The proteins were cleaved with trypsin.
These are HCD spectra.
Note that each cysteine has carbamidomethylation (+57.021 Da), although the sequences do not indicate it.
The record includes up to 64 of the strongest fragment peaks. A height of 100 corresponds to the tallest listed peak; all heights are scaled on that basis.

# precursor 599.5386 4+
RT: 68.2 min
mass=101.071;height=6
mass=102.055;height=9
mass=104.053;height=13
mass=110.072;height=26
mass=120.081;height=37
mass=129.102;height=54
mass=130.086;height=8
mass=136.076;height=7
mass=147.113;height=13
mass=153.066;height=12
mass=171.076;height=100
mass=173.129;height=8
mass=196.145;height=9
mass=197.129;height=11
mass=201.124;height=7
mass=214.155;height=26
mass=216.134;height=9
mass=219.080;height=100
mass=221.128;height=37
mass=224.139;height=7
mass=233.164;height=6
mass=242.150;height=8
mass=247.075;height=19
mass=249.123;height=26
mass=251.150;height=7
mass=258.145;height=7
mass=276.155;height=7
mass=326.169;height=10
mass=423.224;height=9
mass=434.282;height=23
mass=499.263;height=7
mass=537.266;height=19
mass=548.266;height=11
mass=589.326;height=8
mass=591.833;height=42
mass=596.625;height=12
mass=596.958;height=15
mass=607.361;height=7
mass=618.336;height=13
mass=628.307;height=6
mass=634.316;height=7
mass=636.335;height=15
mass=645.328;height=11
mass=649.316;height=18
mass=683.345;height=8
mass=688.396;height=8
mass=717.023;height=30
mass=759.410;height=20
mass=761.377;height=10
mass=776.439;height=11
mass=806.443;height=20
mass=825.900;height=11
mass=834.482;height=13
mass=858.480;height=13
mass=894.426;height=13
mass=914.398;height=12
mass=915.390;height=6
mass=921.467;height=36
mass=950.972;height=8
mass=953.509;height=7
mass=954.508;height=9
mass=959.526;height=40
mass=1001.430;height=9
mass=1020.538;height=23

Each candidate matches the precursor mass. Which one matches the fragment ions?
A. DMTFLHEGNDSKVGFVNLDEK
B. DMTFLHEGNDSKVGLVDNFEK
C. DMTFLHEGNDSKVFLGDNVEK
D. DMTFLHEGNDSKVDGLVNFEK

D. Match counts for b and y ions: 14 for A, 16 for B, 14 for C and 18 for D.

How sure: 99%
Peak assignments: {"a(2)": 219.080, "y(1)-H2O": 129.102, "imm F": 120.081, "int TF-CO": 221.128, "y(8)": 921.467, "y(19)+++": 717.023, "imm H": 110.072, "int TF": 249.123, "y(9)": 1020.538, "y(7)": 806.443, "b(2)": 247.075, "y(4)": 537.266, "y(16)+++ M+1": 596.958, "y(5)": 636.335, "y(1)": 147.113, "y(11)++": 618.336, "y(16)++": 894.426, "imm M": 104.053, "y(16)+++": 596.625, "y(15)++": 825.900, "y(14)++": 761.377, "int SK": 216.134, "imm E": 102.055, "y(3)": 423.224, "y(18)+++": 683.345, "y(17)++": 950.972, "y(1)-NH3": 130.086, "y(2)-H2O": 258.145, "y(17)+++": 634.316, "int TFLH": 499.263, "y(2)": 276.155, "int LH": 251.150}